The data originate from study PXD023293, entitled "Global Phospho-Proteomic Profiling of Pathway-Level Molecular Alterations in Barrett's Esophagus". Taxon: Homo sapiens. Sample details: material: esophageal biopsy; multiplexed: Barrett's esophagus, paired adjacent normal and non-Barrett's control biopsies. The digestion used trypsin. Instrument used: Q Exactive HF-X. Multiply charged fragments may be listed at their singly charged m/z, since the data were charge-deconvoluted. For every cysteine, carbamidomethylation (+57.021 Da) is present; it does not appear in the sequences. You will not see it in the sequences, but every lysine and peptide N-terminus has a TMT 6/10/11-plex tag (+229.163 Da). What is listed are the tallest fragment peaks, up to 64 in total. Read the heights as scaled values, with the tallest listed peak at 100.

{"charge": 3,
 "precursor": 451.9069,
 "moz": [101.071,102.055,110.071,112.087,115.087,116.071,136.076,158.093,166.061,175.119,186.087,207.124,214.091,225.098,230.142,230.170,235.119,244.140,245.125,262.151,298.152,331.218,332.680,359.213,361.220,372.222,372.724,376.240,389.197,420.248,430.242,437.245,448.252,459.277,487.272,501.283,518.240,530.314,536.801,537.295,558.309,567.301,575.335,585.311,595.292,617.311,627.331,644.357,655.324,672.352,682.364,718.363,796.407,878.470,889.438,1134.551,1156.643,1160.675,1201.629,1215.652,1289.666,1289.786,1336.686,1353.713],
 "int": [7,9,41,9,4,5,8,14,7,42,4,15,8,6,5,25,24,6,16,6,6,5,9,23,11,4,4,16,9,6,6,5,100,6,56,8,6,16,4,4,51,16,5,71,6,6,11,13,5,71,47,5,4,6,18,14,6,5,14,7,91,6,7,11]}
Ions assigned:
175.119,y1
262.151,y2
361.220,y3
448.252,y4
585.311,y5
682.364,y6
796.407,y7
359.213,b1
487.272,b2
558.309,b3
672.352,b4
158.093,y1-NH3
244.140,y2-H2O
245.125,y2-NH3
430.242,y4-H2O
567.301,y5-H2O
332.680,y6-H2O^2
655.324,b4-NH3
889.438,b6-NH3
331.218,a1
459.277,a2
530.314,a3
644.357,a4
1353.713,prec
186.087,int. AN
207.124,int. PH-CO
225.098,int. HS
235.119,int. PH
101.071,imm. Q
102.055,imm. E
110.071,imm. H
112.087,imm. R-NH3
230.170,intact tag
ID: EQANPHSVSR
Conf.: near certain
Formula: C53[13C]4H93N18[15N]O19; Precursor mass error: -0.8 ppm; Bond coverage: 9 of 9; Protein: E3 ubiquitin-protein ligase DZIP3 (DZIP3, Q86Y13); Position in protein: 691-700; Observed mass: 1352.699 Da; Order not fixed by the main ion series: none